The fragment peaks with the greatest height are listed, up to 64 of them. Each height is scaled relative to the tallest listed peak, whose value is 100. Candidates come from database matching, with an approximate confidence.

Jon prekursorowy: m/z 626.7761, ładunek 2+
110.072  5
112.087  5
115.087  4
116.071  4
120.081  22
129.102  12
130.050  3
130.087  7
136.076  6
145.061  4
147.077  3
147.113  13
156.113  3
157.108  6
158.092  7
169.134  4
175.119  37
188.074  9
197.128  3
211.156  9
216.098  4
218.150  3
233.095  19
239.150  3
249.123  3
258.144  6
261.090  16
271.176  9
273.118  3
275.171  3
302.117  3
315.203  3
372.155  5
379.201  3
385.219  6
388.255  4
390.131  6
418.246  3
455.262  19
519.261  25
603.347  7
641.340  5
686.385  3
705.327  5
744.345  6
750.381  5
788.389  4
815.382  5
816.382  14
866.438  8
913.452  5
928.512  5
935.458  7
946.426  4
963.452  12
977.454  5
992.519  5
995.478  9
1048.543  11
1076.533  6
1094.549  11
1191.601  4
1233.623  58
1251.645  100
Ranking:
#1 SGMGSQWPGM(+15.99)AK - 55%
#2 SGMGSQWP(+15.99)GMAK - 30%
Neutral mass: 1251.538 Da
Peak annotations, taking the likeliest candidate:
129.102 → y1-H2O
130.087 → y1-NH3
145.061 → b2
147.113 → y1
218.150 → y2
455.262 → y5-CH4SO
519.261 → y5
641.340 → y6-CH4SO
913.452 → y9-CH4SO
977.454 → y9

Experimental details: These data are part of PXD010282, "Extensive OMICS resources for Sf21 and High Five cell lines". Organisms in this study: Spodoptera frugiperda and Trichoplusia ni. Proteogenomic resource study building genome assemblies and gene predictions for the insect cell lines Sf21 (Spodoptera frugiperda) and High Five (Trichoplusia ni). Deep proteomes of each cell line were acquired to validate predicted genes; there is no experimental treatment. Digestion of the proteins employed trypsin. Fragments with a clear isotope pattern were recalculated as singly charged ions.